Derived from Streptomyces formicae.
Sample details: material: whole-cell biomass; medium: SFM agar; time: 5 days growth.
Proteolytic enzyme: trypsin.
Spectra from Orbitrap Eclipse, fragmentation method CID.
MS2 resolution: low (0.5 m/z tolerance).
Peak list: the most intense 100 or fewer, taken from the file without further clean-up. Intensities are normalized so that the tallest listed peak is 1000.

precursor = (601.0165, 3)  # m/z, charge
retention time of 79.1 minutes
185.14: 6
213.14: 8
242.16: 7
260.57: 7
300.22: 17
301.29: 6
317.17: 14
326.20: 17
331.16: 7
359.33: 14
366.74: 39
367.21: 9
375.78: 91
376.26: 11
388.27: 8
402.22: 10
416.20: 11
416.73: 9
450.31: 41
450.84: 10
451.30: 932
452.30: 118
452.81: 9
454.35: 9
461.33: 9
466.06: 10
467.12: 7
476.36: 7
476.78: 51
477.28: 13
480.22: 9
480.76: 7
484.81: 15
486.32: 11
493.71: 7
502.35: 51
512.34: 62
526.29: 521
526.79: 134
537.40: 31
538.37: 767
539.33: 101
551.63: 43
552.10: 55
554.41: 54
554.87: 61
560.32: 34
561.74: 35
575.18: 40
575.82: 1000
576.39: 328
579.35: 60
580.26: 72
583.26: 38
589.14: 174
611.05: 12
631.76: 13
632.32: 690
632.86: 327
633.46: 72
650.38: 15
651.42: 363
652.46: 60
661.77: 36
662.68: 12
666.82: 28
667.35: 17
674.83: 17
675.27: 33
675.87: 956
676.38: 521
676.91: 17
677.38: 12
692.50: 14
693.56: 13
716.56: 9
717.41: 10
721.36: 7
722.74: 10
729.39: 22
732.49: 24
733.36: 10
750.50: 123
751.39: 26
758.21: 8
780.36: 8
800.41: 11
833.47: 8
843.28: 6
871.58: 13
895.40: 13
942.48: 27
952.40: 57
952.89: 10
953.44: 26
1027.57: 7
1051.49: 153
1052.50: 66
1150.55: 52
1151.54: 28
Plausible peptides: {"[+304.2071]-DGVGFDGVVLSK[+304.2071]": "near certain, 99%"}
Molecular formula: C69[13C]14H135N15[15N]4O24
Precursor error: -0.1 ppm
Protein's organism: Streptomyces formicae
Precursor neutral mass: 1800.028 Da
Stretches of unproven order: D1-G7
Fragment matches: y4^2 at 375.78, y1 at 451.30, y1+i at 452.30, b7^2 at 476.78, y7-H2O^2 at 502.35, b8^2 at 526.29, y2 at 538.37, y2+i at 539.33, b9^2 at 575.82, b10^2 at 632.32, y3 at 651.42, y3+i at 652.46, b11-H2O^2 at 666.82, b11^2 at 675.87, y4-H2O at 732.49, y4-H2O+i at 733.36, y4 at 750.50, y4+i at 751.39, b7 at 952.40, b8 at 1051.49, b8+i at 1052.50, b9 at 1150.55, b9+i at 1151.54